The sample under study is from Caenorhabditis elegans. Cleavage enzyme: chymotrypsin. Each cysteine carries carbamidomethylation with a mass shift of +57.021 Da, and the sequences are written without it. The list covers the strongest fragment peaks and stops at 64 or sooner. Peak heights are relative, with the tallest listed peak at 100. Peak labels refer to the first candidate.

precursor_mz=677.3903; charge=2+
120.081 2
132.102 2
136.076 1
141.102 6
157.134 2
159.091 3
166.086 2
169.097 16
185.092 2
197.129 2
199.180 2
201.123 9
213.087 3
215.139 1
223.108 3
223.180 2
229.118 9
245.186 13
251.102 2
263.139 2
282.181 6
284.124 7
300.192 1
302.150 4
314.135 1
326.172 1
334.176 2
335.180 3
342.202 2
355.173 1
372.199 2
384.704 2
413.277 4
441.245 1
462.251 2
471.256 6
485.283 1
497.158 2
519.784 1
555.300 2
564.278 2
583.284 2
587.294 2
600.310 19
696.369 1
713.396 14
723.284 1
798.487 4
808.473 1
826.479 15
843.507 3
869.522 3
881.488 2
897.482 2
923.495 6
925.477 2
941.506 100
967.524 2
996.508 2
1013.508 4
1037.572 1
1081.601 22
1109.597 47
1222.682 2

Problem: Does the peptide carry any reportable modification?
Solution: No.

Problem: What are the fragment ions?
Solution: 132.102 (y_1); 245.186 (y_2); 413.277 (y_4); 372.199 (b_3); 485.283 (b_4); 600.310 (b_5); 713.396 (b_6); 826.479 (b_7); 941.506 (b_8); 471.256 (b_8++); 519.784 (b_9++); 1109.597 (b_10); 555.300 (b_10++); 1222.682 (b_11); 355.173 (b_3-NH3); 583.284 (b_5-NH3); 696.369 (b_6-NH3); 808.473 (b_7-H2O); 923.495 (b_8-H2O); 462.251 (b_8-H2O++); 798.487 (a_7); 1081.601 (a_10); 141.102 (internal-PA-CO); 169.097 (internal-PA); 185.092 (internal-DP-CO); 201.123 (internal-ID-CO); 213.087 (internal-DP); 229.118 (internal-ID); 282.181 (internal-PAL); 284.124 (internal-DPA); 326.172 (internal-LDP); 342.202 (internal-IDI)

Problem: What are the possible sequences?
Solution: TNRIDILDPALL
Conf.: near certain, 99%
Other possibilities: n/a

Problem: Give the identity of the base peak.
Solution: That peak, m/z 941.506, is b_8: the first 8 residues (TNRIDILD), charge 1+.

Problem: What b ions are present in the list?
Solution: b3, b4, b5, b6, b7, b8, b9, b10 and b11.

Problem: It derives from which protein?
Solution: 26S proteasome regulatory subunit 8 (rpt-6, Q9XTT9), residues 305 to 316.

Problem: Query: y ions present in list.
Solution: y1, y2 and y4.